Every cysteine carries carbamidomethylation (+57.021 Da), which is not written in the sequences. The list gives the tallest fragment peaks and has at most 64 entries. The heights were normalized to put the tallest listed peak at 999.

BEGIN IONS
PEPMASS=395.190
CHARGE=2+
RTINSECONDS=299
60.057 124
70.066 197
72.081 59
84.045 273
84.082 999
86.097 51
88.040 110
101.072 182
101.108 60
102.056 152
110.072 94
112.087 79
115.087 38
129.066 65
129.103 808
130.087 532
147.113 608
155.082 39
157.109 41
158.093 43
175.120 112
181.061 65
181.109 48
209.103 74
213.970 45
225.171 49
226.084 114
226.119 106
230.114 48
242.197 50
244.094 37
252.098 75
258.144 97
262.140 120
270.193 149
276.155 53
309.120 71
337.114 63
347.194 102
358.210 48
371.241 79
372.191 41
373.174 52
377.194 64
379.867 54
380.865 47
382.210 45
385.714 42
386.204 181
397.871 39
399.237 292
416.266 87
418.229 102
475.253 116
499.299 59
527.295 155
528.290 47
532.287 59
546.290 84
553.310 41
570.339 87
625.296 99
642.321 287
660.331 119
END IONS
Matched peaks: y1 at 147.113 | y2 at 276.155 | y3 at 347.194 | y4 at 418.229 | y5 at 475.253 | y6 at 546.290 | y7 at 660.331 | b2 at 244.094 | y1-H2O at 129.103 | y1-NH3 at 130.087 | y2-H2O at 258.144 | y7-H2O at 642.321 | b2-H2O at 226.084 | a1 at 102.056 | imm. E-H2O at 84.045 | imm. K-NH3 at 84.082 | imm. K at 101.108
First choice: ENAGAAEK [0.99]
Modifications: none
Intensity explained: 54%
Backbone bonds with an ion: 7 of 7
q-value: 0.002
Order not shown by the fragments: none

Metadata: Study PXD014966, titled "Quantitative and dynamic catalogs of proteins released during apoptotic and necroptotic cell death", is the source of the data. Material from Homo sapiens was analysed. Recorded for this sample: time: 7 h; method: label-free. Protease for the digest: trypsin. Fragmentation: HCD.